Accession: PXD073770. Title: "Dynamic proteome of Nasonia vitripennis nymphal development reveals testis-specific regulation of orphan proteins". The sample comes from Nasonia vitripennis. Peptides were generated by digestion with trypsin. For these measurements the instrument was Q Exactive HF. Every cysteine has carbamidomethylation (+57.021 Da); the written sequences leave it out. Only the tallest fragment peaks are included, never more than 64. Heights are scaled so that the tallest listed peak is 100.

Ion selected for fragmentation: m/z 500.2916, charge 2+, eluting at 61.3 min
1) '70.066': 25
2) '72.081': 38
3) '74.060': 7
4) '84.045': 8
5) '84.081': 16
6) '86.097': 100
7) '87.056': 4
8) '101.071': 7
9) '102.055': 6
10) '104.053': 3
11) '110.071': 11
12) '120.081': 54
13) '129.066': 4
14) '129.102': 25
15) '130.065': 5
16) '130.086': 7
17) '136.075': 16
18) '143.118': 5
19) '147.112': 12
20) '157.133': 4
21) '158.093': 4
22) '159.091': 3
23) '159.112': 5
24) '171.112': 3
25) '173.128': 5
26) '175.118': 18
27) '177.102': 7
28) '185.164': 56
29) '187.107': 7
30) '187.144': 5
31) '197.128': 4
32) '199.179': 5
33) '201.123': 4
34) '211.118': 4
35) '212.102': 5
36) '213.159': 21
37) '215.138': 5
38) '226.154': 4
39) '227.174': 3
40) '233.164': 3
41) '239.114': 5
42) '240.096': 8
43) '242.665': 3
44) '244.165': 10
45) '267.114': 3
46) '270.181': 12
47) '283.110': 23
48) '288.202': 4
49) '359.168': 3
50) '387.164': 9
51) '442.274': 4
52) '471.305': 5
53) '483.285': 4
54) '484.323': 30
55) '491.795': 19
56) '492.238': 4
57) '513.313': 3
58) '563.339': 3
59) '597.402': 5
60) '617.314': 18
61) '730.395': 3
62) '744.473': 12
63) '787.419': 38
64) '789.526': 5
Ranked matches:
#1 VLGLGQAWR | 99%
Modifications: none | Cleavages seen: 4 of 8 | Precursor neutral mass: 998.569 Da | Residues whose order the peaks leave open: V1-L2, G5-W8
Peak identities: 86.097 -> L/I immonium; 185.164 -> a2; 787.419 -> y7; 72.081 -> V immonium; 213.159 -> b2; 617.314 -> y5; 175.118 -> y1; 270.181 -> b3; 84.045 -> Q-NH3 immonium; 101.071 -> Q immonium; 143.118 -> LG-CO internal; 158.093 -> y1-NH3; 730.395 -> y6; 171.112 -> LG internal; 159.091 -> W immonium